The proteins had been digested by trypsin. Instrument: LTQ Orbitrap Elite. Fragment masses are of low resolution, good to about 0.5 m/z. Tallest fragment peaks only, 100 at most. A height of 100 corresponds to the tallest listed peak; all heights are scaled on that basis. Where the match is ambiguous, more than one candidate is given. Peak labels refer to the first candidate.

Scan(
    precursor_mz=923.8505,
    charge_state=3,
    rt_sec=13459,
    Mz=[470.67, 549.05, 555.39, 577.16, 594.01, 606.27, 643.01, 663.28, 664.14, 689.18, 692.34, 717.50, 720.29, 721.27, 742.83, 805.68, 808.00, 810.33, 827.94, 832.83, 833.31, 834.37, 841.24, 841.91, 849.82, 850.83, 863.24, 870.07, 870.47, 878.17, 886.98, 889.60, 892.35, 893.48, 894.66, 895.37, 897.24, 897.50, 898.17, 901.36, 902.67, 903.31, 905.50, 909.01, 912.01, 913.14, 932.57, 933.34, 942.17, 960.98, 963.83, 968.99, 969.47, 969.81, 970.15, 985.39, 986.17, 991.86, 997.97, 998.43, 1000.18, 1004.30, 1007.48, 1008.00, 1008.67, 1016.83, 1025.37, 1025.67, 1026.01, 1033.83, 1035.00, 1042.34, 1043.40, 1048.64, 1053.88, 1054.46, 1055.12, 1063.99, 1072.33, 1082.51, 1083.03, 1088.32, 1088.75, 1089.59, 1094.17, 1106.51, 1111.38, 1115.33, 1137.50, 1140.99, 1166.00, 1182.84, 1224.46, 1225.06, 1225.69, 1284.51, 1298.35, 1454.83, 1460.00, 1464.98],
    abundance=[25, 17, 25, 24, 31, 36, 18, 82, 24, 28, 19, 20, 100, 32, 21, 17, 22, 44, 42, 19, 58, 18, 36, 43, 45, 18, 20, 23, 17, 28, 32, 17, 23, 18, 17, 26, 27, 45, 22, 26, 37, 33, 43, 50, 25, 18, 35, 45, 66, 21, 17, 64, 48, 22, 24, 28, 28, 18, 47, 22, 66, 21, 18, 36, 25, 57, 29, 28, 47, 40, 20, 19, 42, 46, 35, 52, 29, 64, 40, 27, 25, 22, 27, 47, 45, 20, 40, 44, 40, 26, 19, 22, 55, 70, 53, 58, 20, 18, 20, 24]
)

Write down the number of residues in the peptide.
The peptide is 26 residues long.

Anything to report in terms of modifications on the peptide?
Modifications to report: none.

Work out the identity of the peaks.
mz,ion
549.05,y4
606.27,y5
643.01,b11 2+
663.28,y6
664.14,y6 isotope
720.29,y7
721.27,y7 isotope
833.31,y8
834.37,y8 isotope
841.91,b15 2+
870.07,b16 2+
932.57,y9
968.99,b18 2+
1025.67,b19 2+
1042.34,b9
1054.46,b20 2+
1082.51,b21 2+
1088.32,y11
1111.38,b22 2+
1225.06,b24 2+
1284.51,b11 or y24 2+
1298.35,b25 2+
1454.83,b13

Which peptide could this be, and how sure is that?
MAQEIKELVELGIQVGVVIGGGNLFR
Confidence: almost certain

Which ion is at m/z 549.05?
At m/z 549.05 the ion is y4, which denotes the last 4 residues (NLFR), charge 1+.

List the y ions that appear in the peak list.
y4, y5, y6, y7, y8, y9 and y11.

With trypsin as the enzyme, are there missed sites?
1, located after K6.

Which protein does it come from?
Uridylate kinase (pyrH, P0A7F1), residues 37 to 62.